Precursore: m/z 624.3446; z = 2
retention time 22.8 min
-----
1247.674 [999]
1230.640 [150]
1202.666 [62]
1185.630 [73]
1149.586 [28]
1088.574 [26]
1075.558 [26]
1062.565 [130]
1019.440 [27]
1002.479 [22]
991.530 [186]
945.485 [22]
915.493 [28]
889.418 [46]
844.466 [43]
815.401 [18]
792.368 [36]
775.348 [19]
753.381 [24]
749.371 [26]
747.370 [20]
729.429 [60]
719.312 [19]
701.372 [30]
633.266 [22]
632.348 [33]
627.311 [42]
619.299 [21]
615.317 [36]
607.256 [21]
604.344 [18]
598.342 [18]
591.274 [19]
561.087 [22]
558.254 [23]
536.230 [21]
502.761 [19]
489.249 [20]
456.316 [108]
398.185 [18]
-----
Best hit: (+57.02)-KAFDIC(+57.02)PLVK [toss-up, 60%]; alternatively K(+57.02)AFDIC(+57.02)PLVK [long shot, 30%]
From protein: Complement C5 (C5, P01031)
Location: 1154-1163
Species: Homo sapiens
Observed mass: 1246.675 Da
Peak assignments, taking the likeliest candidate: 456.316 y4, 604.344 a5, 615.317 b5-NH3, 632.348 b5, 729.429 y6, 775.348 b6-NH3, 792.368 b6, 844.466 y7, 889.418 b7, 991.530 y8, 1062.565 y9, 1247.674 prec

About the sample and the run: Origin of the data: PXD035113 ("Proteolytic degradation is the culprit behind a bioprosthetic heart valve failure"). The sample comes from Homo sapiens. The sample was digested using trypsin. The spectra were recorded on maXis.